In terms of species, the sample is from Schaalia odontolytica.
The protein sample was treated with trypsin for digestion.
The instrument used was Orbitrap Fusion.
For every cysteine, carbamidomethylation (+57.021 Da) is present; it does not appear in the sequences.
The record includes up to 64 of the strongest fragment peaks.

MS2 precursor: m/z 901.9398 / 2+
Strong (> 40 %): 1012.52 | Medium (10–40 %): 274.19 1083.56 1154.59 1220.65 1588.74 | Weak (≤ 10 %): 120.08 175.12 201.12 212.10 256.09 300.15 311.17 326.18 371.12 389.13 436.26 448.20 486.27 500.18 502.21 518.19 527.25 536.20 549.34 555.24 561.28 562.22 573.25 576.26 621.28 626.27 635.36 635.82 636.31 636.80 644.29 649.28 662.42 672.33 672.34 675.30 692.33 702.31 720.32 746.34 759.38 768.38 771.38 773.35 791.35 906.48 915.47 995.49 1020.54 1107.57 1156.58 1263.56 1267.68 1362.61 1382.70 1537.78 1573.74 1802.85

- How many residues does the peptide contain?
  Length: 17 residues.

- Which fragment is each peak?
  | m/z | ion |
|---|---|
| 120.08 | imm. F |
| 175.12 | y1 |
| 274.19 | y2 |
| 300.15 | internal DLA |
| 389.13 | internal DGTD |
| 486.27 | y4 |
| 518.19 | b5-18 |
| 536.20 | b5 |
| 621.28 | a6 |
| 649.28 | b6 |
| 672.34 | y5 |
| 692.33 | a7 |
| 702.31 | b7-18 |
| 720.32 | b7 |
| 759.38 | y6 |
| 773.35 | b8-18 |
| 791.35 | b8 |
| 915.47 | y8 |
| 995.49 | y9-17 |
| 1012.52 | y9 |
| 1083.56 | y10 |
| 1154.59 | y11 |
| 1267.68 | y12 |
| 1382.70 | y13 |

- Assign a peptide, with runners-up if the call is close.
  FDGTDLAAPGVSWPDVR (prob. 99%)